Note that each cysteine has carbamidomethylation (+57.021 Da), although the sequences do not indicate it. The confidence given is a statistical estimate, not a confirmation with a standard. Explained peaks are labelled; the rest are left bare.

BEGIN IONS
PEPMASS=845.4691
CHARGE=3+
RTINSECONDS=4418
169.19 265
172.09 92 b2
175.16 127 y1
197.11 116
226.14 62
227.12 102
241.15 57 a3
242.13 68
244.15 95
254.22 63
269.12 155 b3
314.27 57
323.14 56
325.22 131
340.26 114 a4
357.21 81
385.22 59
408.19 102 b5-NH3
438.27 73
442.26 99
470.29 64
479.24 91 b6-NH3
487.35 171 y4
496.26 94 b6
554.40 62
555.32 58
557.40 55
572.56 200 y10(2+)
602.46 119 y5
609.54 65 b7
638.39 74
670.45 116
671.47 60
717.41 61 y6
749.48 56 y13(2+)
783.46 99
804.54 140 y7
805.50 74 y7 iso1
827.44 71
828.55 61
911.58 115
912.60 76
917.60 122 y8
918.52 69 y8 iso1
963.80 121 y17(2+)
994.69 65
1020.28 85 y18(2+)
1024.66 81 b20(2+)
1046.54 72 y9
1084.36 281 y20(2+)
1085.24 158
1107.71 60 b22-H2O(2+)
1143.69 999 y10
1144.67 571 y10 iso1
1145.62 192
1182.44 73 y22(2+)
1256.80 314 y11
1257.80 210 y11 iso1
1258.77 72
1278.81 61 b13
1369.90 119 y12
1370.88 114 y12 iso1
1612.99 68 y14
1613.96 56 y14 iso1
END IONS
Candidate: GNPVGAIAEIDKILPEISDDALKR
Estimated confidence: confident, 99%
Close rivals: nothing close
Modifications: none
Formula: C111H188N30O37
Share of listed intensity explained: 66%
Protein: Uncharacterized protein (Tb03.25B21.124, Q57XJ6)
Position in protein: 75-98
Organism: Trypanosoma brucei
Order taken from the database: G1-N2, G5-A6, A8-I10, A21-K23

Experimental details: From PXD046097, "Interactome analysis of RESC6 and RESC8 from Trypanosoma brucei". This sample is of Trypanosoma brucei origin. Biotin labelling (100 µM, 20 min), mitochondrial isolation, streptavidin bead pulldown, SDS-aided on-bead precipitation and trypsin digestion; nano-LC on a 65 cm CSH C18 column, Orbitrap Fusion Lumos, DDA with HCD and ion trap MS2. Digestion enzyme: trypsin. Tandem mass spectra were obtained on Orbitrap Fusion Lumos by means of HCD fragmentation. Fragment tolerance: 0.5 m/z.